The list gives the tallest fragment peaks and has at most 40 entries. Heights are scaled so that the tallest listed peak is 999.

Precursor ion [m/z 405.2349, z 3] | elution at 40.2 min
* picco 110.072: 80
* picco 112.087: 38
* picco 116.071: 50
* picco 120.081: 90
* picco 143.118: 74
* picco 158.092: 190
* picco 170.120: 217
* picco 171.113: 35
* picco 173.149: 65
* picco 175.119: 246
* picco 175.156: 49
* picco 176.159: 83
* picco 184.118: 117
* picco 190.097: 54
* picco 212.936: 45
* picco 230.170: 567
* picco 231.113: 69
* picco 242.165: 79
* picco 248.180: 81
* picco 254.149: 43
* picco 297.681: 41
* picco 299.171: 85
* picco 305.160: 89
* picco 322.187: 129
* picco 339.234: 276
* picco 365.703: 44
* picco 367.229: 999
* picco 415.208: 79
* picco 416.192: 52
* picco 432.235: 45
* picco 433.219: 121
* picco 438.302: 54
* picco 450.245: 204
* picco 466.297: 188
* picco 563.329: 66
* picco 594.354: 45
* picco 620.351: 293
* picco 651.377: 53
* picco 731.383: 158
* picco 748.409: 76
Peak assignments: 175.119: y1 +R, 322.187: y2 +F, 450.245: y3 +Q, 563.329: y4 +I, 620.351: y5 +G, 748.409: y6 +Q, 367.229: b1 +[TMT6plex]-H, 184.118: b1(2+), 466.297: b2 +V, 594.354: b3 +Q, 297.681: b3(2+), 651.377: b4 +G, 158.092: y1-17, 305.160: y2-17, 432.235: y3-18, 433.219: y3-17, 731.383: y6-17, 339.234: a1, 438.302: a2, 143.118: GI-28 internal, 171.113: GI internal, 299.171: QGI internal, 110.072: immonium H, 112.087: immonium R-17, 120.081: immonium F, 230.170: tag ion
Best candidate: [TMT6plex]-HVQGIQFR
Probability: 99%
Modifications: a TMT 6/10/11-plex tag on the N-terminus
Elemental formula: C52[13C]4H89N16[15N]O13
Calculated mass: 1212.6930 Da
Error: -8.4 ppm
Intensity explained: 81%
Bond coverage: 7 of 7
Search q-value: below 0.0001
From protein: Glycogen debranching enzyme (AGL, A8BQB4)
Protein positions: 1212-1219
Observed mass: 1212.683 Da
Residues the ladder does not order: none

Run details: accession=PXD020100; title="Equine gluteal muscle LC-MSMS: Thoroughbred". The origin of the sample is Equus caballus. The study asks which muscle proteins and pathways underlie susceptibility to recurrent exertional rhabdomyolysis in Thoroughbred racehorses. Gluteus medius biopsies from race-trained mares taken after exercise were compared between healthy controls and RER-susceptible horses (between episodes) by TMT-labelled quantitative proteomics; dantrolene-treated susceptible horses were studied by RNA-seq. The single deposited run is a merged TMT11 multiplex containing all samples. Experimental condition: strain: Thoroughbred; material: gluteus medius muscle; mixed groups: 5 RER-susceptible and 5 control horses in one TMT11 multiplex. The protein sample was treated with trypsin for digestion. What were the spectra measured on? Q Exactive HF.